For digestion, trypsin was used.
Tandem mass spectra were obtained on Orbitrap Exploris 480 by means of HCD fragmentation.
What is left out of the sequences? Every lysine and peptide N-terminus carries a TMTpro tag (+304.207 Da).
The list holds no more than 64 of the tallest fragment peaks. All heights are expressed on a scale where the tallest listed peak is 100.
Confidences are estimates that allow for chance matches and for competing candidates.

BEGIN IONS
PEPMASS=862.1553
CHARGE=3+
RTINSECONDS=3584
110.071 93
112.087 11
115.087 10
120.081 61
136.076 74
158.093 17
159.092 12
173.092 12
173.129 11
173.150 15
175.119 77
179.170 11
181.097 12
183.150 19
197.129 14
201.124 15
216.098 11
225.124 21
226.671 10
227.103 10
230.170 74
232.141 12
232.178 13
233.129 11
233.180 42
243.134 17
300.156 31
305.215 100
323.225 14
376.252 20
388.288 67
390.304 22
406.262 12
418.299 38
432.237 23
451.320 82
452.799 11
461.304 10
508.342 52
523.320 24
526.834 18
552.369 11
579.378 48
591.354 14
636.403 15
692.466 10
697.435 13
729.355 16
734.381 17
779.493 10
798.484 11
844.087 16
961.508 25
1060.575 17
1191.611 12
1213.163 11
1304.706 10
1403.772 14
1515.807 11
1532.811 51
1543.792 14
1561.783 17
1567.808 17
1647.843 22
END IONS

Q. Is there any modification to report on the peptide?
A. Yes. On the peptide: deamidation on N4.

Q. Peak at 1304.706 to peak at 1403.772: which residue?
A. A gap of 99.066 fits valine (V), residue mass 99.068.

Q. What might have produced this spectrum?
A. LSKN[Deamidated]EVLMVNIGSLSTGGR
Probability correct: 0.99

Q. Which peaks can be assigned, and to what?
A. 305.22 = cleaved tag, 175.12 = y(1), 1532.81 = y(15), 418.30 = b(1), 961.51 = y(10), 390.30 = a(1), 1647.84 = y(16), 526.83 = b(4)(2+), 734.38 = y(8), 1060.58 = y(11), 158.09 = y(1)-17, 591.35 = b(5)(2+), 1403.77 = y(14), 697.44 = b(7)(2+), 1191.61 = y(12), 232.14 = y(2), 216.10 = int. TGG, 112.09 = imm(R-17), 1304.71 = y(13)